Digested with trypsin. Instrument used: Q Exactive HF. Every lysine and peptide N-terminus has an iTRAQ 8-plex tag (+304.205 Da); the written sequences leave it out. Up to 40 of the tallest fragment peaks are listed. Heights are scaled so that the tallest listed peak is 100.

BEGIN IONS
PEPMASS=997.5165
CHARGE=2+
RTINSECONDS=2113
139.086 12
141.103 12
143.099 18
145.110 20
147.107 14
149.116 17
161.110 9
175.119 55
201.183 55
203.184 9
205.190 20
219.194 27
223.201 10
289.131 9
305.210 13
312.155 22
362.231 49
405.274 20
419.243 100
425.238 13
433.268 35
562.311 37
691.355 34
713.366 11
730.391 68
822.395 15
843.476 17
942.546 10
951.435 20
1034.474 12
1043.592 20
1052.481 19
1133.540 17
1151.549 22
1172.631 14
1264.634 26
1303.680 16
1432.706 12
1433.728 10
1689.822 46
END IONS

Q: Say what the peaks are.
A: y(1) 175.119; y(2)-NH3 289.131; intact tag 305.210; int PVD 312.155; b(1) 362.231; a(2) 405.274; y(3) 419.243; int IPVD 425.238; b(2) 433.268; b(3) 562.311; b(4) 691.355; y(6)-NH3 713.366; y(6) 730.391; b(5) 822.395; y(7) 843.476; y(8) 942.546; b(6) 951.435; b(7)-H2O 1034.474; y(9) 1043.592; b(7) 1052.481; b(8)-H2O 1133.540; b(8) 1151.549; y(10) 1172.631; b(9) 1264.634; y(11) 1303.680; y(12) 1432.706

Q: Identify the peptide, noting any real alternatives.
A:
1. GAEEMETVIPVDIMR (prob. 99%)

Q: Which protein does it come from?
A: protein deglycase (A0A3Q1EZF6), residues 13 to 27.

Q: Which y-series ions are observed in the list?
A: y1, y3, y6, y7, y8, y9, y10, y11 and y12.